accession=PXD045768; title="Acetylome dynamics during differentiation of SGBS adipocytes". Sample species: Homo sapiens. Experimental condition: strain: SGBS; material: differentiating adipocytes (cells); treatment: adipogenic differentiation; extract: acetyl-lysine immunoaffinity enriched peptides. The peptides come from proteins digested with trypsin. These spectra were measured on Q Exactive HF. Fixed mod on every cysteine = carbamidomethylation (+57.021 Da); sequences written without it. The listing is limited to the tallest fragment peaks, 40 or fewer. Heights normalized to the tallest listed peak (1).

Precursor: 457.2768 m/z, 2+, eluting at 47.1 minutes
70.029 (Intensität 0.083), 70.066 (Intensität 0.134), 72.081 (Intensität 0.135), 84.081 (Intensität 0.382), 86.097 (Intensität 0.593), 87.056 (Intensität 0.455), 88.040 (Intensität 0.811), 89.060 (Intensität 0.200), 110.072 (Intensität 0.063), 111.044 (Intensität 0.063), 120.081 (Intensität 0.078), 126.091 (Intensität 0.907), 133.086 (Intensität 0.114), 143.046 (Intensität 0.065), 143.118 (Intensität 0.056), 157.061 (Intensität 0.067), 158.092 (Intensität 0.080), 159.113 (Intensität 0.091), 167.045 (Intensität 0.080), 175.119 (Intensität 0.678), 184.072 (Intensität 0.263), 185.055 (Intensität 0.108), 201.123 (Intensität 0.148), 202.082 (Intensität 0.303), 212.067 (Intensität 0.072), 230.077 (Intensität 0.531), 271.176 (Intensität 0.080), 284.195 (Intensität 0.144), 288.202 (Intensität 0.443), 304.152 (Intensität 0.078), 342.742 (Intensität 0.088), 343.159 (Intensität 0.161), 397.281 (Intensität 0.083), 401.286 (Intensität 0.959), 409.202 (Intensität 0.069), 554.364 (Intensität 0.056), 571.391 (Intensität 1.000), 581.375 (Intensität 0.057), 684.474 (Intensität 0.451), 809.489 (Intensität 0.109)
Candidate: NDLK(ac)LLR (0.99)
Modifications: acetylation on K4
Molecular formula: C40H72N12O12
Calculated mass: 912.5393 Da
Error: -0.2 ppm
Share of listed intensity explained: 77%
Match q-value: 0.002
Protein match: Glutathione S-transferase kappa 1 (GSTK1, Q9Y2Q3)
Location: 68-74
Protein's organism: Homo sapiens
Cleavage: one end was not made by the enzyme
Order not shown by the fragments: N1-D2
Peak labels:
175.12 y1
288.20 y2
401.29 y3
571.39 y4
684.47 y5
342.74 y5 2+
230.08 b2
343.16 b3
158.09 y1-NH3
271.18 y2-NH3
554.36 y4-NH3
212.07 b2-H2O
87.06 a1
202.08 a2
284.20 internal LK(ac)
397.28 internal LK(ac)L
86.10 imm(L/I)
88.04 imm(D)
126.09 imm(K(ac)-NH3)
143.12 imm(K(ac))